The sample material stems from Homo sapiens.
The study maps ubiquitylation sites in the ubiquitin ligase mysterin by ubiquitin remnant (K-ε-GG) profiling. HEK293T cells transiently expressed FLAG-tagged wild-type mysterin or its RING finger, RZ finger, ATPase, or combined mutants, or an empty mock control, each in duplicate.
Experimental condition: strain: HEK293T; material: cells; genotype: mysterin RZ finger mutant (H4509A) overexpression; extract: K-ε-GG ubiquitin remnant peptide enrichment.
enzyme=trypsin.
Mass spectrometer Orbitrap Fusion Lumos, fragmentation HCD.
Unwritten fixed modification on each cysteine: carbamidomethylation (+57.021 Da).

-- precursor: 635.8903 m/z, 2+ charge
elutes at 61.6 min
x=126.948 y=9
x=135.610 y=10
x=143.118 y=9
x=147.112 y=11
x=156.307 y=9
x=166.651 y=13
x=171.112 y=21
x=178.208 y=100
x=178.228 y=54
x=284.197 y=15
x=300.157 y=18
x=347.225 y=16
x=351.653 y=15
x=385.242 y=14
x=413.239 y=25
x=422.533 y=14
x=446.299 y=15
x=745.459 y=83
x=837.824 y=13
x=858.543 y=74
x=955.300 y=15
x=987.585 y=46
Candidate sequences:
1. LGLELGK[+114.0429]VVTK [confident, 99%]
Mods: a diglycine remnant of ubiquitin on K7
Explained intensity: 56%
Bonds covered: 7 of 10
Measured neutral mass: 1269.766 Da
Peak identities: 143.118 = a2; 147.112 = y1; 171.112 = b2; 284.197 = b3; 300.157 = internal-GLE; 347.225 = y3; 413.239 = b4; 446.299 = y4; 745.459 = y6; 858.543 = y7; 987.585 = y8